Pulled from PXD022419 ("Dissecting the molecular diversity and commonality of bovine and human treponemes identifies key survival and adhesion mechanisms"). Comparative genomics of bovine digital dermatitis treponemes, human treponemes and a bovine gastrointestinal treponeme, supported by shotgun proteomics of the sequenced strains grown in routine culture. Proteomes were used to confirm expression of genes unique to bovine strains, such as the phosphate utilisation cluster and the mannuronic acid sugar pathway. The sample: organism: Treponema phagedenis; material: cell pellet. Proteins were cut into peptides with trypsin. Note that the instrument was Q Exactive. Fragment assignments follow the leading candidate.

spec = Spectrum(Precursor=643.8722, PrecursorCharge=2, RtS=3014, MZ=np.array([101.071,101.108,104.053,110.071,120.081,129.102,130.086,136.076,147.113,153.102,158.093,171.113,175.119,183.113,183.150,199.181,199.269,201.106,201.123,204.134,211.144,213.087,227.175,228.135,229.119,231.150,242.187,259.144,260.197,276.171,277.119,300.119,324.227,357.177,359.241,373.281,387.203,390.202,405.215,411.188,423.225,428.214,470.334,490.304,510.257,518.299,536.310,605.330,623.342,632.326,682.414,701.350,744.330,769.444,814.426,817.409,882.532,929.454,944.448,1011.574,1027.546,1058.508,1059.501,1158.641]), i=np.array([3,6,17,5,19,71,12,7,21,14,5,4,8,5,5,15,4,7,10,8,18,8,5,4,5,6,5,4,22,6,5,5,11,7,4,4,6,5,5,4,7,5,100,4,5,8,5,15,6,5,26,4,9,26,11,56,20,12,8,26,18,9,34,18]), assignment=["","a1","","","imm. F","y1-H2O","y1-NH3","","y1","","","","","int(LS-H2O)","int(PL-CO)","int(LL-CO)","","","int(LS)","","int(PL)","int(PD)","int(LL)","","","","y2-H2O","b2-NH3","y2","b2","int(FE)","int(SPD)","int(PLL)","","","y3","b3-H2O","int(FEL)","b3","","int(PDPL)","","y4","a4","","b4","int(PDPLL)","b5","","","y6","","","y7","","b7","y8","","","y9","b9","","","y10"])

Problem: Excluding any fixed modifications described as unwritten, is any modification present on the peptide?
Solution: Nope.

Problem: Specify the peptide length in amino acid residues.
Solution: A total of 11 residues.

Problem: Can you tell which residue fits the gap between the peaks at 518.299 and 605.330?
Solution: Observed 87.031, residue mass 87.032, matched to serine (S).

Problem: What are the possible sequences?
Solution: KFELSPDPLLK
Confidence: 0.99
Other contenders: none

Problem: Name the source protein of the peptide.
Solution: Mannitol dehydrogenase family protein (FUT82_00220, A0AAE6M5X3, Treponema phagedenis), residues 453 to 463 (other genes whose proteins hold it: 1).